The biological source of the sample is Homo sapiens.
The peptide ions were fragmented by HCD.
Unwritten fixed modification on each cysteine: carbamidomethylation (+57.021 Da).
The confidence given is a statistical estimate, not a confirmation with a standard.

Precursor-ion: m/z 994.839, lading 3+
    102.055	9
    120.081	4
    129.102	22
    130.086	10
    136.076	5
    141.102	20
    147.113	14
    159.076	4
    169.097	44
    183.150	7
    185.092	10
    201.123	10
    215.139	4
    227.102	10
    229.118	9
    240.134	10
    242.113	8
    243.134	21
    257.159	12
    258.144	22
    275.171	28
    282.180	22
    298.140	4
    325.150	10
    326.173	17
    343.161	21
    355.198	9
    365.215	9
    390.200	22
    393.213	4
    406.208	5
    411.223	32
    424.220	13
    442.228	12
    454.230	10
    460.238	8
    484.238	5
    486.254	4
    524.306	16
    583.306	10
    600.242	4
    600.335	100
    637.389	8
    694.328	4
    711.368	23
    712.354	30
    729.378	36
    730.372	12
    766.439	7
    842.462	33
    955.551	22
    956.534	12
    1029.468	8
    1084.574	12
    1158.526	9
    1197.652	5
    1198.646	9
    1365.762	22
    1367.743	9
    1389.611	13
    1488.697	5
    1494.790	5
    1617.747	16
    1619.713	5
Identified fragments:
147.113 y1 +K
275.171 y2 +Q
390.200 y3 +D
600.335 y5 +PI
729.378 y6 +E
842.462 y7 +L
955.551 y8 +L
1084.574 y9 +E
1365.762 y12 +PAL
1494.790 y13 +E
159.076 b2 +AS
460.238 b5 +TTV
1488.697 b14
1617.747 b15 +E
129.102 y1-H2O
130.086 y1-NH3
257.159 y2-H2O
258.144 y2-NH3
486.254 y4-NH3
583.306 y5-NH3
711.368 y6-H2O
712.354 y6-NH3
242.113 b3-H2O
343.161 b4-H2O
442.228 b5-H2O
141.102 int(PA-CO)
169.097 int(PA)
201.123 int(TV)
215.139 int(LE-CO)
227.102 int(PE)
229.118 int(VE)
243.134 int(LE)
282.180 int(PAL)
298.140 int(EPA)
326.173 int(VEP)
355.198 int(PEK)
411.223 int(EPAL)
454.230 int(PIDQ)
484.238 int(PEKE)
524.306 int(PALEL)
637.389 int(PALELL)
102.055 imm E
Peptide call: ASTTVETTDPEKEVEPALELLEPIDQK (99%)
Chemical formula: C129H212N30O50
Monoisotopic mass: 2981.4969 Da
Intensity explained: 81%
Bond coverage: 12 of 26
Species: Homo sapiens
Order not fixed by the main ion series: A1-S2, T3-V5, E6-V14, P16-L18, P23-I24